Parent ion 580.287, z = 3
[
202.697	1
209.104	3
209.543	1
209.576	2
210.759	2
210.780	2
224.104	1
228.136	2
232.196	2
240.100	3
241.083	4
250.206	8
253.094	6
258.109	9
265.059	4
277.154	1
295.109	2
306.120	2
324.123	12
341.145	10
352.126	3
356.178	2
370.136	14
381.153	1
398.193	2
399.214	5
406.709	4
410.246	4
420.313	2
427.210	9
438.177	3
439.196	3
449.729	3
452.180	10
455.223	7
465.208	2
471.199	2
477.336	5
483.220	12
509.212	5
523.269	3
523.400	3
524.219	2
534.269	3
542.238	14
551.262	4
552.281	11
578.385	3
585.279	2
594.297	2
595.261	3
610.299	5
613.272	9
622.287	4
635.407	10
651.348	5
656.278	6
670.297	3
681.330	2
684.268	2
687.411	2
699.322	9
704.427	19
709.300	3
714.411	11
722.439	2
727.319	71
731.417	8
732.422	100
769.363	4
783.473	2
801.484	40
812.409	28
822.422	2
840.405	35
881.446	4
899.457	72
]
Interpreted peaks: {"250.206": "y2 +VK[Label:2H(4)]", "420.313": "y4 +GL", "477.336": "y5 +G", "578.385": "y6 +T", "635.407": "y7 +G", "899.457": "y9 +PS[Phospho]", "427.210": "b4", "542.238": "b5 +D", "613.272": "b6 +A", "670.297": "b7 +G", "727.319": "b8 +G", "840.405": "b9 +L", "232.196": "y2-H2O", "704.427": "y8-H3PO4", "801.484": "y9-H3PO4", "881.446": "y9-H2O", "595.261": "b6-H2O", "709.300": "b8-H2O", "399.214": "a4", "585.279": "a6", "699.322": "a8", "812.409": "a9", "209.104": "internal AH", "228.136": "internal GGL", "253.094": "internal HD", "265.059": "internal PS[Phospho]", "381.153": "internal HDAG", "471.199": "internal FAHD"}
Peptide call: AFAHDAGGLPS[Phospho]GTGGLVK[Label:2H(4)]
Conf.: almost certain
Other contenders: none
PTMs: phosphorylation on S11 and a SILAC label on K18
Formula: C73H112[2H]4N21O26P
Calculated mass: 1737.8389 Da
Share of listed intensity explained: 55%
Cleavages seen: 11 of 17
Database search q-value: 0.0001
Organism: Homo sapiens
Neutral mass: 1737.839 Da
Order not shown by the fragments: A1-H4, P10-S11, G15-L16, V17-K18

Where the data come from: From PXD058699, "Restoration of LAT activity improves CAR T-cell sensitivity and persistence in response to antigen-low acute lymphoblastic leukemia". Sample organism: Homo sapiens. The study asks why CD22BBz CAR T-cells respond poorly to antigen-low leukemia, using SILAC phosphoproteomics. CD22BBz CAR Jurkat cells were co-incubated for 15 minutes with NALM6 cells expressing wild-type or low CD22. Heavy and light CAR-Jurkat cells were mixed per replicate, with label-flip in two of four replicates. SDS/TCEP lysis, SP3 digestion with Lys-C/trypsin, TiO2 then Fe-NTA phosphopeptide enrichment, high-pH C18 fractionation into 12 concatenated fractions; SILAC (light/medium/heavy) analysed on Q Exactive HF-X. The sample was digested using trypsin. Run on Q Exactive HF-X. Note that fragments of known charge are reported as if singly charged.